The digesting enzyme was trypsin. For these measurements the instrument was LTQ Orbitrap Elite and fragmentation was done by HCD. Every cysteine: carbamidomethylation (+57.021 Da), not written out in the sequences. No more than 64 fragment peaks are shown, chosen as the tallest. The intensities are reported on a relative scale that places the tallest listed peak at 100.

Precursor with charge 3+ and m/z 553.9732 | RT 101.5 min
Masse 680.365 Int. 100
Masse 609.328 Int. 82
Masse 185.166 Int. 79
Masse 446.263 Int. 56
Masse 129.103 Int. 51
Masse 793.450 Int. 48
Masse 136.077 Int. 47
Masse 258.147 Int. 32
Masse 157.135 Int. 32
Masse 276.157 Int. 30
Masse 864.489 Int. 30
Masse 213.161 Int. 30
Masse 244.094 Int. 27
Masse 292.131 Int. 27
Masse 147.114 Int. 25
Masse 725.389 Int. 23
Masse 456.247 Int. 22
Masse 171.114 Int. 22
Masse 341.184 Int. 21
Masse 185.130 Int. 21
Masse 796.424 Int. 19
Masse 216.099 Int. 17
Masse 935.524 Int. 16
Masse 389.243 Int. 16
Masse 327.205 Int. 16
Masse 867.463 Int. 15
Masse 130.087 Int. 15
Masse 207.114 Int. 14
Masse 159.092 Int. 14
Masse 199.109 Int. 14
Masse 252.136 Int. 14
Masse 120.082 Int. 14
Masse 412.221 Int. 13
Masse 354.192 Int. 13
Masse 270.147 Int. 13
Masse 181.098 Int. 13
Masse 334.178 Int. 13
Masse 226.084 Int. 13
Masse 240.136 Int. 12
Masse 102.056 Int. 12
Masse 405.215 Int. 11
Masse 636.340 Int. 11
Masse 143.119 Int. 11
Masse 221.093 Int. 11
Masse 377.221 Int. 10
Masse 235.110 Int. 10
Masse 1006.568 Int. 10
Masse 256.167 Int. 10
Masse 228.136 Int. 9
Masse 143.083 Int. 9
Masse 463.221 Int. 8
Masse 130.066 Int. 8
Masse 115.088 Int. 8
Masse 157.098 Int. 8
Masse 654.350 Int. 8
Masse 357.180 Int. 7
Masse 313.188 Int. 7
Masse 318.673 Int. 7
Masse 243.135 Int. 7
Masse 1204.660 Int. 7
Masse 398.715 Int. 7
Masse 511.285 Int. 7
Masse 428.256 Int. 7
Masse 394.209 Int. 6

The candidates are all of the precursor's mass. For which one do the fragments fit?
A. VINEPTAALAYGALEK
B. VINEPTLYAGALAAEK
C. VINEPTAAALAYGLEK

C, that is, VINEPTAAALAYGLEK. In terms of matched b and y ions, the counts are 14 for A, 8 for B and 18 for C.

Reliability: 0.99
Annotated peaks: 680.365 is y6; 609.328 is y5; 185.166 is a2; 446.263 is y4; 129.103 is y1-H2O; 793.450 is y7; 136.077 is Imm-Y; 258.147 is y2-H2O; 157.135 is internal AL-CO; 276.157 is y2; 864.489 is y8; 213.161 is b2; 244.094 is internal NE; 292.131 is internal AYG; 147.114 is y1; 725.389 is b7; 456.247 is b4; 171.114 is internal GL; 341.184 is internal PTAA; 185.130 is internal AL; 796.424 is b8; 216.099 is internal NE-CO; 935.524 is y9; 389.243 is y3; 327.205 is b3; 867.463 is b9; 130.087 is y1-NH3; 207.114 is internal AY-CO; 199.109 is internal PT; 252.136 is internal PTA-H2O; 412.221 is internal PTAAA; 270.147 is internal PTA; 181.098 is internal PT-H2O; 334.178 is internal YGL; 226.084 is internal NE-H2O; 102.056 is Imm-E; 405.215 is internal LAYG; 636.340 is b6-H2O; 143.119 is internal GL-CO; 221.093 is internal YG; 235.110 is internal AY; 1006.568 is y10; 256.167 is internal AAL; 228.136 is internal IN; 143.083 is internal AA; 463.221 is internal YGLE; 115.088 is internal AA-CO; 654.350 is b6; 357.180 is internal INE; 243.135 is internal LE; 1204.660 is y12; 428.256 is y4-H2O